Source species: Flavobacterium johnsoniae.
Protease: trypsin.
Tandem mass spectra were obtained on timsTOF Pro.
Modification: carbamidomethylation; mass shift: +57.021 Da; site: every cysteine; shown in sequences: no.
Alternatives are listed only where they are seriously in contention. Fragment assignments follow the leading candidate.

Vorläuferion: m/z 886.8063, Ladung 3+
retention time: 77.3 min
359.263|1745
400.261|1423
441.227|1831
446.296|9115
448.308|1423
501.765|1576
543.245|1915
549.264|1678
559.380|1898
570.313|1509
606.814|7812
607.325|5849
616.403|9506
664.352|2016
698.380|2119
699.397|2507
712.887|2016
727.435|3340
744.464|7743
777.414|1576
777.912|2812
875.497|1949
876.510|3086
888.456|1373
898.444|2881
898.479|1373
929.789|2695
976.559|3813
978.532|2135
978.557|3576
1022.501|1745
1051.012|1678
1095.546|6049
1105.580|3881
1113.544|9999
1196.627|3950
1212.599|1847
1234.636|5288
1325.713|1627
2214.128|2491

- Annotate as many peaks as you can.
  y3 +IVK = 359.263, y4 +S = 446.296, y5 +I = 559.380, y6 +G = 616.403, y7 +Q = 744.464, y8 +M = 875.497, y9 +T = 976.559, y10 +E = 1105.580, y11 +E = 1234.636, b6 = 698.380, b8 +AE = 898.479, b10 +SQ = 1113.544, b11 +V = 1212.599, b11^2 = 606.814, b12 +I = 1325.713, b13^2 +V = 712.887, b14^2 +E = 777.414, y7-NH3 = 727.435, b8-NH3^2 = 441.227, b10-H2O = 1095.546, b14^2 13C = 777.912

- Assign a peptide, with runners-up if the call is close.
  KVQDQVAESQVIVEETMQGISIVK (firm)